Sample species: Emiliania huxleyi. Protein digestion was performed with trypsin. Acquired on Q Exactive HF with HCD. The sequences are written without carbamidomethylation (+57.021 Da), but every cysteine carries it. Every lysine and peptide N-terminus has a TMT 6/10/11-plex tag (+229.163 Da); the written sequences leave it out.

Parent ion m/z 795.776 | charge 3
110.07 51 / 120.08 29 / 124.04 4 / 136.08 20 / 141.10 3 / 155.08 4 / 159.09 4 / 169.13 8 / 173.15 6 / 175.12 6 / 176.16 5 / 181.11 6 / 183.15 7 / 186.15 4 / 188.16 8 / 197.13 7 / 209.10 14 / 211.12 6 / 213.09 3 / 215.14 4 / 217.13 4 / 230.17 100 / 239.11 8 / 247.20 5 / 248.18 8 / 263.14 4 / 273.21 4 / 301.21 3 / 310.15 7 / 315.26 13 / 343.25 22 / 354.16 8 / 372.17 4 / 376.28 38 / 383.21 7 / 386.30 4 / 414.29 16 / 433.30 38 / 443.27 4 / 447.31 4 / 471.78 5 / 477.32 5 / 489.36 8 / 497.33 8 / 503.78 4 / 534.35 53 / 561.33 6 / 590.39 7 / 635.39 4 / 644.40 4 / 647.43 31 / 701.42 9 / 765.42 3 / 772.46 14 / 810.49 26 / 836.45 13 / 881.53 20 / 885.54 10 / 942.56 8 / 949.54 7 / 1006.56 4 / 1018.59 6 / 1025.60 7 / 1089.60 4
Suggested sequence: LAM[Oxidation]FGAIGM[Oxidation]LTHAYITGK
Certainty: very strong, 99%
Theoretical neutral mass: 2384.3002 Da
Backbone bonds with an ion: 14 of 17
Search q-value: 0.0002
Neutral mass: 2384.306 Da
Residues whose order the peaks leave open: F4-G5, M9-T11
Peak labels: 110.07 (Imm-H), 120.08 (Imm-F), 136.08 (Imm-Y), 181.11 (int HA-CO), 197.13 (int LT-H2O), 209.10 (int HA), 211.12 (int TH-CO), 215.14 (int LT), 230.17 (cleaved tag), 239.11 (int TH), 310.15 (int THA), 315.26 (a1), 343.25 (b1), 372.17 (int HAY), 376.28 (y1), 386.30 (a2), 414.29 (b2), 433.30 (y2), 497.33 (b3-CH4SO), 534.35 (y3), 561.33 (b3), 644.40 (b4-CH4SO), 647.43 (y4), 701.42 (b5-CH4SO), 765.42 (b5), 772.46 (b6-CH4SO), 810.49 (y5), 836.45 (b6), 881.53 (y6), 885.54 (b7-CH4SO), 942.56 (b8-CH4SO), 949.54 (b7), 1006.56 (b8), 1018.59 (y7), 1089.60 (b9-CH4SO)